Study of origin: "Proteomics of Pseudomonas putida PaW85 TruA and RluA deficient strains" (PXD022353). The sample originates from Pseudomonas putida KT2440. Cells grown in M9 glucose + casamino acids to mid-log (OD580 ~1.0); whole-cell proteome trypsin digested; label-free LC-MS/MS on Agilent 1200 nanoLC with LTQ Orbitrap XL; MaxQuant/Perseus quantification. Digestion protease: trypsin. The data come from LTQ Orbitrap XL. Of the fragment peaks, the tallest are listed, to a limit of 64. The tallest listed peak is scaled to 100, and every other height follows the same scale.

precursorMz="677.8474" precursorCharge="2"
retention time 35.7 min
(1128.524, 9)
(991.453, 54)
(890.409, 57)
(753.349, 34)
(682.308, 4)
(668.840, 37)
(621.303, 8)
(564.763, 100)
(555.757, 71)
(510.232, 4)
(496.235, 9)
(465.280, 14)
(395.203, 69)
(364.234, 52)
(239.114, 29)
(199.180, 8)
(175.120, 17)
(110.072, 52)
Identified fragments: 110.072 [immonium H], 175.120 [y1], 199.180 [a2], 239.114 [internal HT], 364.234 [b3], 395.203 [y3], 465.280 [b4], 496.235 [y9 2+], 510.232 [y4], 555.757 [y10-H2O 2+], 564.763 [y10 2+], 621.303 [y11 2+], 668.840 [prec-H2O 2+], 682.308 [y6], 753.349 [y7], 890.409 [y8], 991.453 [y9], 1128.524 [y10]
Candidates, best first:
1) IIHTHATAN(+0.98)GYR	0.99
Modified residues: deamidation on N9; Calculated mass: 1353.6789 Da; Share of listed intensity explained: 100%; Bond coverage: 9 of 11; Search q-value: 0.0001; Protein match: Aldose-ketose isomerase (yihS, Q88P39); Precursor neutral mass: 1353.680 Da; Order not fixed by the main ion series: T7-A8, G10-Y11